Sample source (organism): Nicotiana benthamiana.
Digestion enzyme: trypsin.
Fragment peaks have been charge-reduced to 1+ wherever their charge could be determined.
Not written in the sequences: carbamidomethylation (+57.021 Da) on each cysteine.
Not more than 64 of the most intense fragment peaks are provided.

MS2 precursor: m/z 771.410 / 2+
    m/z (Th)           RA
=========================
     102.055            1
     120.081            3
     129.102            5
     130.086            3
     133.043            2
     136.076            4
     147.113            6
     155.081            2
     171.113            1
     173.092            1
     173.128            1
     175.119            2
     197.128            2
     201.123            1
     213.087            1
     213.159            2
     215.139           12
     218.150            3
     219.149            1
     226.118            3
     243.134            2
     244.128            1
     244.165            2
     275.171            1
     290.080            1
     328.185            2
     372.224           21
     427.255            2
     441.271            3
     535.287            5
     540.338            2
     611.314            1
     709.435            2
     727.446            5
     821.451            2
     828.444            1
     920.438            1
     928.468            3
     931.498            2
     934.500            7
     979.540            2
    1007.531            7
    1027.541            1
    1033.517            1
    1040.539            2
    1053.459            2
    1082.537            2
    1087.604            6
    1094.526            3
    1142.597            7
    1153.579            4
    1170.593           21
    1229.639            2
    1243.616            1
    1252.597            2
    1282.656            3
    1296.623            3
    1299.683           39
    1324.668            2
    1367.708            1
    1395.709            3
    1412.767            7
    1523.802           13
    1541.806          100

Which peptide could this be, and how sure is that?
Q[Deamidated]IPDRPLWYPGAK
How sure: confident, 99%

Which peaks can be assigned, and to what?
147.113 [y1]; 218.150 [y2]; 275.171 [y3]; 372.224 [y4]; 535.287 [y5]; 931.498 [y8]; 1087.604 [y9]; 1299.683 [y11]; 1412.767 [y12]; 243.134 [b2]; 611.314 [b5]; 821.451 [b7]; 1007.531 [b8]; 1170.593 [b9]; 1324.668 [b11]; 1395.709 [b12]; 129.102 [y1-H2O]; 130.086 [y1-NH3]; 201.123 [y2-NH3]; 1282.656 [y11-NH3]; 102.055 [a1]; 215.139 [a2]; 979.540 [a8]; 1142.597 [a9]; 1367.708 [a12]; 1541.806 [parent]; 155.081 [PG internal]; 213.087 [PD internal]; 226.118 [PGA internal]; 136.076 [imm(Y)]

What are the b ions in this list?
b2, b5, b7, b8, b9, b11 and b12.